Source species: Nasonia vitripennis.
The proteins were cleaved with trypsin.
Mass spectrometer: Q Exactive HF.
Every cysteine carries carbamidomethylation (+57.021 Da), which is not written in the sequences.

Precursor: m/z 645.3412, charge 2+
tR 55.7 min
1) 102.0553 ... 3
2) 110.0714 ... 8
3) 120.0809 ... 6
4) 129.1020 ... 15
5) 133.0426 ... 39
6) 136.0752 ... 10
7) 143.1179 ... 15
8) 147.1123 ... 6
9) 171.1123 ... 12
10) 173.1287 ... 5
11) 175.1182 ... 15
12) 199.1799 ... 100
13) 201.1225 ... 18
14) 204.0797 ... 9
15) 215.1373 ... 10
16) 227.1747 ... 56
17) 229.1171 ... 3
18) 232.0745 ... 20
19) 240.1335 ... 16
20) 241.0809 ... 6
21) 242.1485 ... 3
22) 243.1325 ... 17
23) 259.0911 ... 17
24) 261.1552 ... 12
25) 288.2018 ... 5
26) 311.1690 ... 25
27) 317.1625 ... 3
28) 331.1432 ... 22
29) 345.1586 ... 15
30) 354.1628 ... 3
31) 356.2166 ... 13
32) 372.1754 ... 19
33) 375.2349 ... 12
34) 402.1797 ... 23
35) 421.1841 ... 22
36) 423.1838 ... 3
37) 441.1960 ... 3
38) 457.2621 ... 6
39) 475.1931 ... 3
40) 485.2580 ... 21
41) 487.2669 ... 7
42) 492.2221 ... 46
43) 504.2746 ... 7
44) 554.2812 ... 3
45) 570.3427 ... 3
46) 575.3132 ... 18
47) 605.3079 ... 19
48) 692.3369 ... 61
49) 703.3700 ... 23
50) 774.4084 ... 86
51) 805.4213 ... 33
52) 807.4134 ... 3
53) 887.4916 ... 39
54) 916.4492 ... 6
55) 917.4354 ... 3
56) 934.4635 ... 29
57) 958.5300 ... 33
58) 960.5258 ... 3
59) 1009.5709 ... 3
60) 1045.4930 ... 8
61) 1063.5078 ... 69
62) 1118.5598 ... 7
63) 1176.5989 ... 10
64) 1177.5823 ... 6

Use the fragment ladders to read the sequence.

Since the precursor at m/z 645.3412 has charge 2+, its neutral mass is 1288.668 Da.

y ladder, starting at 19.018 for water plus a proton, read from the C-terminus:
y1 147.1123: +128.0945 = K
y2 261.1552: +114.0429 = N
y3 421.1841: +160.0289 = C(+57.02)
y4 492.2221: +71.0380 = A
y5 605.3079: +113.0858 = L/I
y6 692.3369: +87.0290 = S
y7 805.4213: +113.0844 = L/I
y8 934.4635: +129.0422 = E
y9 1063.5078: +129.0443 = E
y10 1176.5989: +113.0911 = L/I
From the last y ion up to MH+: 113.08 = L/I

Reading the b ions from the N-terminus, with a proton (1.007) as the start:
b2 227.1747: +226.1674 = maybe L/I + L/I
b3 356.2166: +129.0419 = E
b4 485.2580: +129.0414 = E

For the matched peptide, ILEEISIACNK, the calculated mass is 1288.670 Da. Note that the steps do not separate L from I.

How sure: secure
Peak assignments: 199.1799 is a2 | 1063.5078 is y9 | 692.3369 is y6 | 227.1747 is b2 | 492.2221 is y4 | 133.0426 is imm C(cam) | 805.4213 is y7 | 934.4635 is y8 | 421.1841 is y3 | 485.2580 is b4 | 232.0745 is internal-AC | 372.1754 is internal-LEE | 605.3079 is y5 | 201.1225 is internal-IS | 243.1325 is internal-LE | 259.0911 is internal-EE | 345.1586 is internal-IAC | 129.1020 is y1-H2O | 356.2166 is b3 | 261.1552 is y2 | 215.1373 is internal-LE-CO | 1176.5989 is y10 | 204.0797 is internal-AC-CO | 1045.4930 is y9-H2O | 457.2621 is a4 | 916.4492 is y8-H2O | 241.0809 is internal-EE-H2O | 147.1123 is y1 | 173.1287 is internal-IS-CO | 475.1931 is y4-NH3 | 354.1628 is internal-LEE-H2O | 102.0553 is imm E | 917.4354 is y8-NH3
Probable co-eluting peptide: GLCAIAQAESLR (2+, m/z 644.84): 171.1123 is b2 | 175.1182 is y1 | 288.2018 is y2 | 331.1432 is b3 | 375.2349 is y3 | 402.1797 is b4 | 504.2746 is y4 | 575.3132 is y5 | 703.3700 is y6 | 774.4084 is y7 | 887.4916 is y8 | 958.5300 is y9 | 1118.5598 is y10